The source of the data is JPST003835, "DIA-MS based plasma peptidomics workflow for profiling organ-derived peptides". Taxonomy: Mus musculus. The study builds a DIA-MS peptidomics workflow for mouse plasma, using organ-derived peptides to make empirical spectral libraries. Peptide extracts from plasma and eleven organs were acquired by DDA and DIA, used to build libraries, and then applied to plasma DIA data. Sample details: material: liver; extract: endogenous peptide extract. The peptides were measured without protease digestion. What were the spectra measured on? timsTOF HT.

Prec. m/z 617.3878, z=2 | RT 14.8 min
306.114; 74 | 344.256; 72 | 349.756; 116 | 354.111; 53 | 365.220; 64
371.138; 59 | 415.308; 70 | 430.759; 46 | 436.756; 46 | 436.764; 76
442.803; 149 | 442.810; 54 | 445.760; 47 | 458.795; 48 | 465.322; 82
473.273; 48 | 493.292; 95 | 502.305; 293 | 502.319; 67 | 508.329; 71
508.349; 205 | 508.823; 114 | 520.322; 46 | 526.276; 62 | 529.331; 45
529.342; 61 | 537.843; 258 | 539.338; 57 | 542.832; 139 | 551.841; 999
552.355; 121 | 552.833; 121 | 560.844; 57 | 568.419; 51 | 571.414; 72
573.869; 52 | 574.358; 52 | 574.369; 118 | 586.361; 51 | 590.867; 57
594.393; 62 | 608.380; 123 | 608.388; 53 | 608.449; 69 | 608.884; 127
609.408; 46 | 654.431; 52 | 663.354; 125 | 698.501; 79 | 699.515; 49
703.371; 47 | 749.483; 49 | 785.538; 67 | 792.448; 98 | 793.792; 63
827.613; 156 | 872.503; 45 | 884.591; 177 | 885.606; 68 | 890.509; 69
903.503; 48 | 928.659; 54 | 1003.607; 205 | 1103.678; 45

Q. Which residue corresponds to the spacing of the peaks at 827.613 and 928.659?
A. It works out to 101.046, which fits threonine (T) (residue mass 101.048).

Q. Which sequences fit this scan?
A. SMSTKKKVLVL, 99%

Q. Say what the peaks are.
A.
551.841,b10++
502.305,b9++
508.349,y9++
1003.607,b9+
827.613,y7+
542.832,b10-H2O++
608.884,precursor-H2O++ isotope
663.354,b6+
608.380,precursor-H2O++
493.292,b9-H2O++
306.114,b3+
571.414,y5+
344.256,y3+
890.509,b8+
928.659,y8+
573.869,y10++
699.515,y6+
445.760,b8++
436.756,b8-H2O++
872.503,b8-H2O+

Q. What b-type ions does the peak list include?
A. b3, b6, b8, b9 and b10.

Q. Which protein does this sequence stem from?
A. Alpha-aminoadipic semialdehyde synthase, mitochondrial (Aass, Q99K67), residues 476 to 486.

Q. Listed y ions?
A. y3, y5, y6, y7, y8, y9 and y10.

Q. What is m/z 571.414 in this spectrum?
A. m/z 571.414 is labelled y5+, which refers to the last 5 residues (KVLVL), charge 1+.